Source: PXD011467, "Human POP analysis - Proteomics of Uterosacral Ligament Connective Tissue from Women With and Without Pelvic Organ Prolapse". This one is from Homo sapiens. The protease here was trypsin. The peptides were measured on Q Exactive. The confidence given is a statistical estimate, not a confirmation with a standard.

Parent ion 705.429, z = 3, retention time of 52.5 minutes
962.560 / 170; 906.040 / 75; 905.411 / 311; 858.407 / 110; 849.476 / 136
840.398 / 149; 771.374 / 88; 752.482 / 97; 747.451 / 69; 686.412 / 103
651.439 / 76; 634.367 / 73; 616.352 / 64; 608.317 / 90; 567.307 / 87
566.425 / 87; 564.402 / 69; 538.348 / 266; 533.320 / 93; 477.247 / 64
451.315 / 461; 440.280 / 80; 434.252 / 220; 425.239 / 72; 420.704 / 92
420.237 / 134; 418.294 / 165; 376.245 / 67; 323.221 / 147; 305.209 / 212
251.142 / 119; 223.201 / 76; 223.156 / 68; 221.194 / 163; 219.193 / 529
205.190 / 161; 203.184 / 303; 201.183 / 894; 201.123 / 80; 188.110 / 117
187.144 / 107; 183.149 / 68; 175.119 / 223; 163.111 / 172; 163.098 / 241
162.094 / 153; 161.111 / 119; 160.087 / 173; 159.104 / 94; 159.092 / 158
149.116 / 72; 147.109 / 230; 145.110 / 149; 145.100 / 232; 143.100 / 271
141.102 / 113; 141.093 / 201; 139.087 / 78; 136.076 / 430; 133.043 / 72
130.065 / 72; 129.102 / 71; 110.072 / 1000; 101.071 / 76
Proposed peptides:
#1 (itraq8)-EVTLPLPRPQDLK(itraq8): probable, 90%
Elemental formula: C82[13C]14H164N24[15N]2O26; Monoisotopic mass: 2113.2720 Da; Explained intensity: 12%; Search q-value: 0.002; Protein match: Collagen alpha-1(XII) chain (COL12A1, Q99715); Protein positions: 1561-1573; Taxon: Homo sapiens; Measured neutral mass: 2113.265 Da; Order not shown by the fragments: P5-D11
Ion assignments: 451.32 = y1; 564.40 = y2; 434.25 = b1; 533.32 = b2; 634.37 = b3; 747.45 = b4; 616.35 = b3-H2O; 101.07 = imm Q; 305.21 = cleaved tag